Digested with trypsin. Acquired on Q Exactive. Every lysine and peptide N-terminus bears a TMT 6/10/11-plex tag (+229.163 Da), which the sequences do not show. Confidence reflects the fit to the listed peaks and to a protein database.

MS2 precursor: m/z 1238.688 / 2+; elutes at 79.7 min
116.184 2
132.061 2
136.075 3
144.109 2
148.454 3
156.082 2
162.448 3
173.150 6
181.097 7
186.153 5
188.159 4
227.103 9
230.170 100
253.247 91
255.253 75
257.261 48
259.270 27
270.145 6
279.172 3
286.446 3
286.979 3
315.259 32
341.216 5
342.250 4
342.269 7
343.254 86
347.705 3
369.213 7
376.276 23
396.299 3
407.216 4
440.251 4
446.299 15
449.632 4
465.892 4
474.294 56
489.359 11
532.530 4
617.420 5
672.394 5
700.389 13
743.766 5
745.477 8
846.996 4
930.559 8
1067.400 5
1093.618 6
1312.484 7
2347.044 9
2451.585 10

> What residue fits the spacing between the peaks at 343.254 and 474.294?
The gap amounts to 131.040; the matching residue is methionine (M) at residue mass 131.040.

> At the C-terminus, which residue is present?
Lysine, i.e. K.

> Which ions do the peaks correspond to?
376.276: y1 +K
489.359: y2 +L
617.420: y3 +Q
745.477: y4 +Q
930.559: y6 +GQ
1093.618: y7 +Y
343.254: b1 +L
474.294: b2 +M
700.389: b4 +PE
315.259: a1
446.299: a2
672.394: a4
270.145: internal PTA
369.213: internal PTAV
440.251: internal PTAVA
136.075: imm. Y
230.170: tag ion

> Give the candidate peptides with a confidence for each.
LMPEPTAVAMLYGQQQLK (prob. 0.99)